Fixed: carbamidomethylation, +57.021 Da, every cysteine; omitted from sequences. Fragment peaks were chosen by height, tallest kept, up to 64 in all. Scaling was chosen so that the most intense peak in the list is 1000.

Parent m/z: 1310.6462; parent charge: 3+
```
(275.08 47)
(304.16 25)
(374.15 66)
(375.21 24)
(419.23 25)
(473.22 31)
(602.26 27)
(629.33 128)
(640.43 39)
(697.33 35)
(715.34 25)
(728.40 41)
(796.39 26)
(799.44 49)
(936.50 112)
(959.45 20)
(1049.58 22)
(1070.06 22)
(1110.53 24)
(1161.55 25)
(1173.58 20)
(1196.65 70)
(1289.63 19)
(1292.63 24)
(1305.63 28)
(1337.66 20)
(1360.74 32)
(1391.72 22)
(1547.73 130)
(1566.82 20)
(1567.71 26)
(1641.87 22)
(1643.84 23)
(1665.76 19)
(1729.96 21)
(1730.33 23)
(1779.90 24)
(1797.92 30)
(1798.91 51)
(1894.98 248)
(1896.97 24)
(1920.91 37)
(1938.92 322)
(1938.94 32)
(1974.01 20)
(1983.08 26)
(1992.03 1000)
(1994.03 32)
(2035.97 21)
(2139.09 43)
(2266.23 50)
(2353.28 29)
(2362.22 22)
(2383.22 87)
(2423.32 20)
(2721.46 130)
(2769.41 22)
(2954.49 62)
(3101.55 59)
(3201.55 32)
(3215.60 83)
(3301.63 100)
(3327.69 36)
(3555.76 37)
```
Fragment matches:
- 304.16: y2 +ER
- 629.33: y5 +PVE
- 728.40: y6 +V
- 799.44: y7 +A
- 936.50: y8 +H
- 1049.58: y9 +I
- 1196.65: y10 +F
- 1797.92: y15
- 1894.98: y16 +P
- 1992.03: y17 +P
- 2139.09: y18 +F
- 1070.06: y18++
- 2383.22: y20 +PF
- 2769.41: y23 +KEE
- 2954.49: y25 +GQ
- 3101.55: y26 +F
- 3215.60: y27 +N
- 275.08: b2 +NC
- 374.15: b3 +V
- 473.22: b4 +V
- 715.34: b6 +EL
- 1161.55: b10
- 1289.63: b11 +K
- 1547.73: b13 +EE
- 1938.92: b16 +PFF
- 2035.97: b17 +P
- 3301.63: b28
- 1779.90: y15-H2O
- 1974.01: y17-H2O
- 1920.91: b16-H2O
- 375.21: int(LNF)
- 697.33: int(PPPEEF)
Leading candidate: NCVVELNFGQKEEPFFPPPEEFVFIHAVPVEER
Certainty: 0.99
Modified residues: only the fixed ones | Monoisotopic mass: 3928.9134 Da | Precursor mass error: +0.8 ppm | Organism: Homo sapiens | Observed mass: 3928.917 Da

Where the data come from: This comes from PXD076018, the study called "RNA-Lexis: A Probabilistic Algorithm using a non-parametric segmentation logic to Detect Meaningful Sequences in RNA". The sample was obtained from Homo sapiens. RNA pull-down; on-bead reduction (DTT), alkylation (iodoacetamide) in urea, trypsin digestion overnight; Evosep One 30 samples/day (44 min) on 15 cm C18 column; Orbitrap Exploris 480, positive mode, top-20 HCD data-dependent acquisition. Cleaved with trypsin. Instrument used: Orbitrap Exploris 480. Fragments with a clear isotope pattern were recalculated as singly charged ions.